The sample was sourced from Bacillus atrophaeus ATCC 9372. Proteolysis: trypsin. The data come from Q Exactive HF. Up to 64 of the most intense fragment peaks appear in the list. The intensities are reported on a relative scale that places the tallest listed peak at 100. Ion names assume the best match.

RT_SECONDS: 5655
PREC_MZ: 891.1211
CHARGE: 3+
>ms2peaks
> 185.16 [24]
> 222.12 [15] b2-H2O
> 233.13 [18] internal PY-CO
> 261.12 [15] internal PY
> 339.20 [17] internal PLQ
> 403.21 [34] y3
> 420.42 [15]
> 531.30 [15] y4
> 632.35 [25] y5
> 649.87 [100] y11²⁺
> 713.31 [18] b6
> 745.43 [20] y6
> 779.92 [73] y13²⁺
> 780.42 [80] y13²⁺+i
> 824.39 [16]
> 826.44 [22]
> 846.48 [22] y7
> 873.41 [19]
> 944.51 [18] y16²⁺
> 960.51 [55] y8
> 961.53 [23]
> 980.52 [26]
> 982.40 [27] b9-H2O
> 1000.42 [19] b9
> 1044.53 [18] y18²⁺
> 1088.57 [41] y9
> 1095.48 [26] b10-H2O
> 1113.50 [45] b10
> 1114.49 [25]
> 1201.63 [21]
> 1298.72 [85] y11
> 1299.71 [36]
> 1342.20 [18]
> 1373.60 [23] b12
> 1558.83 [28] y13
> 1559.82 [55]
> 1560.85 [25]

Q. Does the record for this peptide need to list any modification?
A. Yes, report cyclisation to pyroglutamate on the N-terminus.

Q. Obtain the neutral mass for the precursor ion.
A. Take the m/z, subtract 1.00728, multiply what remains by 3, and you get 2670.341 Da.

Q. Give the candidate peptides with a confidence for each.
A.
* (pyro)-QKQSEEADTLPYPLQNTLTKPMR (99%)

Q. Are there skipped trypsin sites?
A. Yes; the enzyme missed 1, after K2.

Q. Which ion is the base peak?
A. The peak at m/z 649.87 comes from y11²⁺, that is, the last 11 residues (PLQNTLTKPMR), charge 2+.

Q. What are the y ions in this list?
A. y3, y4, y5, y6, y7, y8, y9, y11, y13, y16 and y18.

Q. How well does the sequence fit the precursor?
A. Computed m/z 891.1180, giving +3.4 ppm error.